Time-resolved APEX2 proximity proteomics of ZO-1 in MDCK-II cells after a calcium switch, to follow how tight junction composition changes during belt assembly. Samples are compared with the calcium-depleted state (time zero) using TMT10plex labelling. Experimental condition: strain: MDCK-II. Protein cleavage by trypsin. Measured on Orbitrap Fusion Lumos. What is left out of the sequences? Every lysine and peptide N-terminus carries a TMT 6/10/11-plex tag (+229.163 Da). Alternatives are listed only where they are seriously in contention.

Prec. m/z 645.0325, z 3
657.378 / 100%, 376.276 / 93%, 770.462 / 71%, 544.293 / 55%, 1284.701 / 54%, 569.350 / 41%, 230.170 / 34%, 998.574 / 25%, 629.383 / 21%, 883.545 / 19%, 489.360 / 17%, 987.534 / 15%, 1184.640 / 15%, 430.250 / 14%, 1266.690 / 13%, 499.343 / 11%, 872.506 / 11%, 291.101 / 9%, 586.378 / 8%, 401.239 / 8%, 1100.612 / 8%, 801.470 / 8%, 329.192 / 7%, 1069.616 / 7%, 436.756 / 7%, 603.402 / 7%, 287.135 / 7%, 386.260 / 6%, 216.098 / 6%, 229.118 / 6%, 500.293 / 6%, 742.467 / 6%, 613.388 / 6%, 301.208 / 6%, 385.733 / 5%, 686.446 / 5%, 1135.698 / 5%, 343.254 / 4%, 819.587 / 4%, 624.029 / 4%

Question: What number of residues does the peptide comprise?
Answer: 13 residues.

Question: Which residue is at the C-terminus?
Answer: K (lysine).

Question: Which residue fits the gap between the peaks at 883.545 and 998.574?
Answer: Observed 115.029, residue mass 115.027, matched to aspartate (D).

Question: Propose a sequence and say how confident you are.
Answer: AENLLLDSNMNIK - 0.99

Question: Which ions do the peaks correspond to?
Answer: LD internal 229.118, tag ion 230.170, b1 301.208, y1 376.276, b2 430.250, y2 489.360, b3 544.293, y3-NH3 586.378, y3 603.402, a4 629.383, b4 657.378, a5 742.467, b5 770.462, b6 883.545, b7 998.574